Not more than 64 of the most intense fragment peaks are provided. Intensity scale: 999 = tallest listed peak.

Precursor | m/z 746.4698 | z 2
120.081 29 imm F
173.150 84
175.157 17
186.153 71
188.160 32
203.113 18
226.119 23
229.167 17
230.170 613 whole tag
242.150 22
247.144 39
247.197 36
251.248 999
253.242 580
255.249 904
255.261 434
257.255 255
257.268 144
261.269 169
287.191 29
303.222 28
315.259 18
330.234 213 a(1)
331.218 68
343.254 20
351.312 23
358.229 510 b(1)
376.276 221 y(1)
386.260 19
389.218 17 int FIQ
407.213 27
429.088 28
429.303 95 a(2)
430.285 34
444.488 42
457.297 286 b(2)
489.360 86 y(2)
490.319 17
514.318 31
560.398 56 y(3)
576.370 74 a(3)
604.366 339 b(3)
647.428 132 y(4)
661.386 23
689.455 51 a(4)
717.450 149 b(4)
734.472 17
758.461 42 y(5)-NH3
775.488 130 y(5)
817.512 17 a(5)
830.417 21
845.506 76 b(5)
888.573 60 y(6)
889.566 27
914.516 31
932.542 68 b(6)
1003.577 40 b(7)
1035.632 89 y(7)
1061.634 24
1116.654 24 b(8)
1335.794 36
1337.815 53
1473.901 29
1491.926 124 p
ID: (+229.16)-QVFIQSAIK(+229.16) (99%)
PTMs: a TMT 6/10/11-plex tag on the N-terminus and a TMT 6/10/11-plex tag on K9
Intensity explained: 44%
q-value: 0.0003
Observed mass: 1490.925 Da
Residues the ladder does not order: none

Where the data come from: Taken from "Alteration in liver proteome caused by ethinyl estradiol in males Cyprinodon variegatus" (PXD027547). Sample: Cyprinodon variegatus. The sample: run type: fraction series; material: liver; sex: male; TMT mix: 5 ethinyl estradiol 100 ng/L pools and 5 solvent control (DMSO) pools; time: 7 days exposure. Peptides were produced with trypsin as the protease. The spectra were recorded on LTQ Orbitrap Elite.